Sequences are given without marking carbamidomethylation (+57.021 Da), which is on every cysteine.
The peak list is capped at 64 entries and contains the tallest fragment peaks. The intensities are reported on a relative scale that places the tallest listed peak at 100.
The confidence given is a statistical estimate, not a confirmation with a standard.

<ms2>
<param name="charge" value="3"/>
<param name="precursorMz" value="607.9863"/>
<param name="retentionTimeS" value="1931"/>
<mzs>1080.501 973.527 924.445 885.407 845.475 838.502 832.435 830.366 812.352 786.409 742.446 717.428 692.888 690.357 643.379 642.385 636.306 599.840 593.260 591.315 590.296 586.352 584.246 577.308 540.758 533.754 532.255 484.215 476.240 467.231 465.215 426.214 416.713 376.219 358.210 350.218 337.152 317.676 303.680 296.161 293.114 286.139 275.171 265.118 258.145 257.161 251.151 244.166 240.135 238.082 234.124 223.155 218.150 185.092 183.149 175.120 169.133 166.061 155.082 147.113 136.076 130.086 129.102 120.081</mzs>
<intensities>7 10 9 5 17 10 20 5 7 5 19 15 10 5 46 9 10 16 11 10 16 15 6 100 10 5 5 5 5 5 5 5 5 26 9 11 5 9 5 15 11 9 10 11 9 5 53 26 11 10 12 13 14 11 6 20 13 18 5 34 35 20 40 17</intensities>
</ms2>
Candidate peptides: {"LHVFHSETEVGPITQK": "99%"}
Elemental formula: C82H128N22O25
Calculated mass: 1820.9421 Da
Precursor mass error: -2.8 ppm
Intensity explained: 43%
Measured neutral mass: 1820.937 Da
Stretches of unproven order: L1-H2, F4-H5, S6-T8, P12-I13
Marked peaks: [(147.113, "y1"), (275.171, "y2"), (376.219, "y3"), (586.352, "y5"), (643.379, "y6"), (742.446, "y7"), (786.409, "y14^2"), (251.151, "b2"), (350.218, "b3"), (317.676, "b5^2"), (476.240, "b8^2"), (1080.501, "b9"), (540.758, "b9^2"), (590.296, "b10^2"), (129.102, "y1-H2O"), (130.086, "y1-NH3"), (257.161, "y2-H2O"), (258.145, "y2-NH3"), (358.210, "y3-H2O"), (416.713, "b7-H2O^2"), (467.231, "b8-H2O^2"), (223.155, "a2"), (286.139, "internal EVG"), (120.081, "immonium F")]

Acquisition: Proteins were subjected to digestion with trypsin. Instrument: Q Exactive Plus, HCD.